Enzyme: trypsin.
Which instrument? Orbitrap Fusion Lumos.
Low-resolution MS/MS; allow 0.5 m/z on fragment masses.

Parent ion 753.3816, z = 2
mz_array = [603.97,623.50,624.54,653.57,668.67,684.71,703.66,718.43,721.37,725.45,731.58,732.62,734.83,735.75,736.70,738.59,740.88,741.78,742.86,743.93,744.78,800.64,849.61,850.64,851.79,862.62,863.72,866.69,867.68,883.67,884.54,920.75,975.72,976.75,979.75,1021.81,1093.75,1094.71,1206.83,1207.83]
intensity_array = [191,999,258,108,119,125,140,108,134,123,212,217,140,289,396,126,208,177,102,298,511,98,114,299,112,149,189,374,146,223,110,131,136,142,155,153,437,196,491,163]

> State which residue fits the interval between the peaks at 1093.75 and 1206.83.
With a residue mass of 113.08, leucine or isoleucine (L/I) matches the gap of 113.08.

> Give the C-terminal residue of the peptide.
Arginine, R.

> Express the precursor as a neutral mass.
The value is 1504.749 Da, the product of (m/z − 1.00728) and 2.

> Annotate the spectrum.
623.50 is y5; 736.70 is y6 +L; 850.64 is y7 +N; 979.75 is y8 +E; 1093.75 is y9 +N; 1206.83 is y10 +L; 603.97 is y10^2+; 883.67 is b7; 866.69 is b7-NH3; 744.78 is prec-H2O^2+; 624.54 is y5 isotope; 851.79 is y7 isotope; 867.68 is b7-NH3 isotope; 884.54 is b7 isotope; 1207.83 is y10 isotope

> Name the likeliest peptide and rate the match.
WLLNENLPMGYR
Confidence: 0.99
Also possible: none close

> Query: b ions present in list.
b7.

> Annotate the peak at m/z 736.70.
Ion y6 is the peak at m/z 736.70: the last 6 residues (LPMGYR), charge 1+.

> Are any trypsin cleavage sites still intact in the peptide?
Zero missed sites.